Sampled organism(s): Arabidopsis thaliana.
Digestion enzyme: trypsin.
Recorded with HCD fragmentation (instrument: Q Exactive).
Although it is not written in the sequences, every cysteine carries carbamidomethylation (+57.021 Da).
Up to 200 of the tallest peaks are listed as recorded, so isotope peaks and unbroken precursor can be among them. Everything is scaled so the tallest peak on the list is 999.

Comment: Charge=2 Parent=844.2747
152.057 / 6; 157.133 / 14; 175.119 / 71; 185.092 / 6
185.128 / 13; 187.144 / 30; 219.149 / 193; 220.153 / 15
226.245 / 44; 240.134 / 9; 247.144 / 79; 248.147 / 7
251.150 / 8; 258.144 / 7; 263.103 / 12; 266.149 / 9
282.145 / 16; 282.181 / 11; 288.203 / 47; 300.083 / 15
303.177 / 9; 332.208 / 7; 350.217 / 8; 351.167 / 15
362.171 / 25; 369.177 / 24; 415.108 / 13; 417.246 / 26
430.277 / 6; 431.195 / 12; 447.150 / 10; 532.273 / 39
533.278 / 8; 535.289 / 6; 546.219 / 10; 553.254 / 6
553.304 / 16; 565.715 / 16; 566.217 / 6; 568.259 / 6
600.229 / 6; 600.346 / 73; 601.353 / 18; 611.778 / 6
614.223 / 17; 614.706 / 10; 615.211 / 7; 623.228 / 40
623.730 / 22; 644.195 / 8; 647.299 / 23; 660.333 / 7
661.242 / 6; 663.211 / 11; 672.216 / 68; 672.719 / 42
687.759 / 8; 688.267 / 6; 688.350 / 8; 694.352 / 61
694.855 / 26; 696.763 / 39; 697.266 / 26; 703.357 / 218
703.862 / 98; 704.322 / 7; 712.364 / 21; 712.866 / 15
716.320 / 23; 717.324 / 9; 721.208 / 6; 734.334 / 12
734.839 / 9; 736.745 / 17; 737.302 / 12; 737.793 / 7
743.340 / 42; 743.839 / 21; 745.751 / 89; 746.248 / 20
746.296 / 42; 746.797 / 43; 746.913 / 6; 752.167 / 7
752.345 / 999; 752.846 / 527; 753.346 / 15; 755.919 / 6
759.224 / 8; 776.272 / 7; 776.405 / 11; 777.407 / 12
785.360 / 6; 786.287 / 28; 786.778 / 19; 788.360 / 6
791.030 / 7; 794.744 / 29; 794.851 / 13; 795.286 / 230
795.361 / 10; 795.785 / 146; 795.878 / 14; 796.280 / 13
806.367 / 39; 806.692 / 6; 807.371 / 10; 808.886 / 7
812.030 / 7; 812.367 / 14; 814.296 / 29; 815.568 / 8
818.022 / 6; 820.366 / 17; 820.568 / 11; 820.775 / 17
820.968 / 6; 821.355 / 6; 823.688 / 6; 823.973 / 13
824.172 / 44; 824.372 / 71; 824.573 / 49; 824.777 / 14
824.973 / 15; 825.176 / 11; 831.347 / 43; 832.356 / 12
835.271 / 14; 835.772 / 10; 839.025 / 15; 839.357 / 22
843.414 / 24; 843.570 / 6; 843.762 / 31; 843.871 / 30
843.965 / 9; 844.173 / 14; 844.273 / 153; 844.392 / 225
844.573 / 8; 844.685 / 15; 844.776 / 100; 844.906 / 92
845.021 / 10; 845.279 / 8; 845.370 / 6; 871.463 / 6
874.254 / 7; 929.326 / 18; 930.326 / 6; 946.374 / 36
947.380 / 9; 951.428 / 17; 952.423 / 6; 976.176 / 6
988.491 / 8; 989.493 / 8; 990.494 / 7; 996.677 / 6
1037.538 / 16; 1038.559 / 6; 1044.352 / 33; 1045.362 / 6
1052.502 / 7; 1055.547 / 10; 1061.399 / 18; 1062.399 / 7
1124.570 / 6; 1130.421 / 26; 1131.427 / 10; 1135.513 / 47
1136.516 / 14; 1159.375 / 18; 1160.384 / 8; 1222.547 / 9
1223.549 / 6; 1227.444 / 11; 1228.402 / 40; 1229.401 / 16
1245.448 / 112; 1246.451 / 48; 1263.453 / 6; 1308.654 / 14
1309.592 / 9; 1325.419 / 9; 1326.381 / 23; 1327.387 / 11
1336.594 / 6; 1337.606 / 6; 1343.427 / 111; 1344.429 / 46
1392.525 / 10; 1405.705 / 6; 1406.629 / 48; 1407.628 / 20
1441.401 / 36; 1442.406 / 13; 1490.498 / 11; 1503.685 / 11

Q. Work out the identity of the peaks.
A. 175.119 -> y1 +R, 288.203 -> y2 +I, 417.246 -> y3 +E, 532.273 -> y4 +D, 647.299 -> y5 +D, 814.296 -> y6 +S(ph), 929.326 -> y7 +D, 1044.352 -> y8 +D, 1159.375 -> y9 +D, 1326.381 -> y10 +S(ph), 1441.401 -> y11 +D, 721.208 -> y11^2, 794.744 -> y12^2 +F, 247.144 -> b2 +VF, 362.171 -> b3 +D, 644.195 -> b5 +S(ph)D, 759.224 -> b6 +D, 874.254 -> b7 +D, 716.320 -> y6-98, 831.347 -> y7-98, 946.374 -> y8-98, 1061.399 -> y9-98, 1228.402 -> y10-98, 614.706 -> y10-98^2, 1343.427 -> y11-98, 672.216 -> y11-98^2, 1490.498 -> y12-98, 745.751 -> y12-98^2, 431.195 -> b4-98, 546.219 -> b5-98, 661.242 -> b6-98, 776.272 -> b7-98, 219.149 -> a2, 795.286 -> parent-98^2, 835.271 -> parent-18^2, 844.273 -> parent^2, 220.153 -> a2 iso1, 248.147 -> b2 iso1, 533.278 -> y4 iso1, 615.211 -> y10-98^2 iso1, 672.719 -> y11-98^2 iso1, 717.324 -> y6-98 iso1, 746.248 -> y12-98^2 iso1, 795.785 -> parent-98^2 iso1, 796.280 -> parent-98^2 iso2, 832.356 -> y7-98 iso1, 835.772 -> parent-18^2 iso1, 930.326 -> y7 iso1, 947.380 -> y8-98 iso1, 1045.362 -> y8 iso1, 1062.399 -> y9-98 iso1, 1160.384 -> y9 iso1, 1229.401 -> y10-98 iso1, 1327.387 -> y10 iso1, 1344.429 -> y11-98 iso1, 1442.406 -> y11 iso1

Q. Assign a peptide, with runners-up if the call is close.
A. VFDS(ph)DDDS(ph)DDEIR
Certainty: 99%
Other possibilities: none close

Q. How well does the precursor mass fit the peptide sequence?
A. theoretical_mz=844.2740; error=+0.8 ppm.

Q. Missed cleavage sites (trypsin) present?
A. Missed cleavages: none.

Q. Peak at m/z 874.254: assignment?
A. The identity of the m/z 874.254 peak is b7: the first 7 residues (VFDSDDD), charge 1+.